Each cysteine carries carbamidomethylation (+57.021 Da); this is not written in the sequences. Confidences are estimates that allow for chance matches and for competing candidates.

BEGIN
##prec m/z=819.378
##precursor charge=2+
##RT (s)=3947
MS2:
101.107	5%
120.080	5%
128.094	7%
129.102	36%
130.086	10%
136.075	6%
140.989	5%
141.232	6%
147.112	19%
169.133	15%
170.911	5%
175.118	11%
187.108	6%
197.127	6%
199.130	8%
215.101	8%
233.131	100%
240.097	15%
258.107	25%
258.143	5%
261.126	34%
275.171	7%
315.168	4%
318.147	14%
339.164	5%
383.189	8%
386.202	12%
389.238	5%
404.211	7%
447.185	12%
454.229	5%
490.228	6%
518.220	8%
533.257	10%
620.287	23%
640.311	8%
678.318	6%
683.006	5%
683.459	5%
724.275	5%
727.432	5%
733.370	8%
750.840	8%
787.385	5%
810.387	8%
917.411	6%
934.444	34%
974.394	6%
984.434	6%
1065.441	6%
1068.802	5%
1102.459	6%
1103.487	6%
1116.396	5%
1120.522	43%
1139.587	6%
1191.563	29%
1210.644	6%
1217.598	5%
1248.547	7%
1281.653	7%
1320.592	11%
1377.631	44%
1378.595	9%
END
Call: M[Oxidation]IGEAWNSLSEEQK
Confidence: almost certain
Other contenders: n/a
Elemental formula: C69H108N18O26S
Monoisotopic mass: 1636.7403 Da
Intensity explained: 72%
Bonds covered: 11 of 13
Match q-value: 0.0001
Assignments:
| m/z | ion |
|---|---|
| 147.112 | y1 |
| 275.171 | y2 |
| 404.211 | y3 |
| 533.257 | y4 |
| 620.287 | y5 |
| 733.370 | y6 |
| 934.444 | y8 |
| 1120.522 | y9 |
| 1191.563 | y10 |
| 1320.592 | y11 |
| 1377.631 | y12 |
| 261.126 | b2 |
| 318.147 | b3 |
| 447.185 | b4 |
| 518.220 | b5 |
| 129.102 | y1-H2O |
| 130.086 | y1-NH3 |
| 258.143 | y2-NH3 |
| 386.202 | y3-H2O |
| 917.411 | y8-NH3 |
| 1103.487 | y9-NH3 |
| 197.127 | b2-CH4SO |
| 383.189 | b4-CH4SO |
| 454.229 | b5-CH4SO |
| 640.311 | b6-CH4SO |
| 233.131 | a2 |
| 490.228 | a5 |
| 240.097 | int(EQ-H2O) |
| 258.107 | int(EQ) |
| 101.107 | imm(K) |

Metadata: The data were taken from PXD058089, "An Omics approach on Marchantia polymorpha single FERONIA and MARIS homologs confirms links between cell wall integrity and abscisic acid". Sample organism: Marchantia polymorpha. Sample details: run type: fraction series; material: thallus with rhizoids; pooled conditions: Tak-1, Tak-2, Mpfer-1, Mpmri-1; extract: strong cation exchange fractionation; fraction: SCX fraction 6. The digest was prepared with trypsin. Recorded with HCD fragmentation (instrument: Q Exactive Plus).